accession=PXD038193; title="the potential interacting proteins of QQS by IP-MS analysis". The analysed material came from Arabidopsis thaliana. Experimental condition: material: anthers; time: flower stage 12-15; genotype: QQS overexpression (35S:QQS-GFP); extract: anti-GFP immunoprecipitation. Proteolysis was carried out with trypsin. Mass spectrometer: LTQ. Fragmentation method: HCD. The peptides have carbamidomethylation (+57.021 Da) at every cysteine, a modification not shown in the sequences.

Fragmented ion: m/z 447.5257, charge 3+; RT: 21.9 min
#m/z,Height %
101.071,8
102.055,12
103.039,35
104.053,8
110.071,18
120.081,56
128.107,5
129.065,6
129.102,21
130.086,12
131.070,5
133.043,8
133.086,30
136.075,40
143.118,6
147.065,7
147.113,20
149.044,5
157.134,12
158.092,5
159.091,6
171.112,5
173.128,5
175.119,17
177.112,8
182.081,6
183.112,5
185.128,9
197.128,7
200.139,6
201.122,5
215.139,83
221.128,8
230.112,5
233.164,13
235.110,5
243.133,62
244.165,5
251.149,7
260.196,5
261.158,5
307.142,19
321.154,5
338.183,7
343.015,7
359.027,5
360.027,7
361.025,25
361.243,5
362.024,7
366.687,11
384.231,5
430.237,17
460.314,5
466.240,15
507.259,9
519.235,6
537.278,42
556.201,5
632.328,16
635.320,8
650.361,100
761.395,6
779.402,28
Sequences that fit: {"TSDHDFMSICK": "about even", "TSDHDFMSLCK": "about even"}
Annotated peaks for the leading candidate:
m/z 104.053: imm(M)
m/z 110.071: imm(H)
m/z 120.081: imm(F)
m/z 129.102: y1-H2O
m/z 130.086: y1-NH3
m/z 133.043: imm(C(cam))
m/z 147.113: y1
m/z 307.142: y2
m/z 507.259: y4
m/z 519.235: y8++
m/z 556.201: b5